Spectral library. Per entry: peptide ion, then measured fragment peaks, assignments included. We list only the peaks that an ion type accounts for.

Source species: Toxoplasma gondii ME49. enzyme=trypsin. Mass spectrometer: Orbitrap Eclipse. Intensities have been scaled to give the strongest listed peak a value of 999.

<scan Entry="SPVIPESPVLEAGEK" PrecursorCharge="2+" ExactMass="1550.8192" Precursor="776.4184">
<mz>129.102 157.097 169.134 185.092 197.129 266.151 284.161 314.136 369.249 397.245 404.217 533.258 578.297 623.341 634.840 646.341 842.465 929.495 1137.581 1155.589 1268.674</mz>
<intensity>15 41 22 104 39 46 514 22 102 110 25 39 63 29 25 34 71 99 26 999 73</intensity>
<assignment>"y1-H2O" "a2" "internal PV-CO" "b2" "internal PV" "b3-H2O" "b3" "internal PES" "a4" "b4" "y4" "y5" "y11++" "b6" "y12++" "y6" "y8" "y9" "y11-H2O" "y11" "y12"</assignment>
</scan>
Confidence: almost certain, 99%

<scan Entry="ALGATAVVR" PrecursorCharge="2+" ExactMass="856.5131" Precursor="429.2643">
<mz>86.096 101.071 112.086 129.065 157.133 158.092 171.113 173.092 175.119 185.128 242.150 257.162 274.185 301.151 328.199 356.231 373.256 420.258 444.293 545.341 616.378 655.388 656.370 673.399 786.477</mz>
<intensity>486 31 13 13 568 21 34 28 130 143 111 31 25 59 15 21 45 18 86 191 65 59 15 999 25</intensity>
<assignment>"L/I immonium" "internal GA-CO" "R-NH3 immonium" "internal GA" "a2" "y1-NH3" "internal LG" "internal AT" "y1" "b2" "b3" "y2-NH3" "y2" "internal GATA" "y7-H2O++" "y3-NH3" "y3" "precursor-H2O++" "y4" "y5" "y6" "y7-H2O" "y7-NH3" "y7" "y8"</assignment>
</scan>
Confidence: almost certain, 99%

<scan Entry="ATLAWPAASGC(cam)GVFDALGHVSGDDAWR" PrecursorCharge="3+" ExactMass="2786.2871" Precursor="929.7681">
<mz>120.081 268.166 286.177 357.214 432.244 543.296 547.262 806.348 905.413 1003.449 1038.961 1042.479 1099.499 1123.006 1123.513 1212.581 1283.613</mz>
<intensity>111 238 153 256 87 95 92 153 98 156 162 111 207 640 999 117 205</intensity>
<assignment>"F immonium" "b3-H2O" "b3" "b4" "y3" "b5" "y4" "y7" "y8" "y19++" "y20++" "y9" "y10" "y22++" "y22++ isotope" "y11" "y12"</assignment>
</scan>
Confidence: almost certain, 99%

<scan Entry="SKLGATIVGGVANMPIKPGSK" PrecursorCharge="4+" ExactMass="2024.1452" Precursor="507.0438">
<mz>129.101 147.112 155.081 186.087 214.118 216.135 285.157 339.239 363.729 388.219 457.279 486.270 516.313 521.791 540.313 558.325 599.836 628.345 643.418 653.394 671.407 677.879 726.451 857.489 971.536 1042.570</mz>
<intensity>255 72 66 90 187 74 99 111 91 649 69 104 168 177 240 339 111 373 76 236 485 71 999 169 183 176</intensity>
<assignment>"y1-H2O" "y1" "internal PG" "internal AN" "internal VGG" "b2" "internal VAN" "internal PIK" "y7++" "y4" "b5" "y9++" "y5" "y10++" "b6-H2O" "b6" "y12++" "y13++" "a7" "b7-H2O" "b7" "y14++" "y7" "y8" "y9" "y10"</assignment>
</scan>
Confidence: almost certain, 99%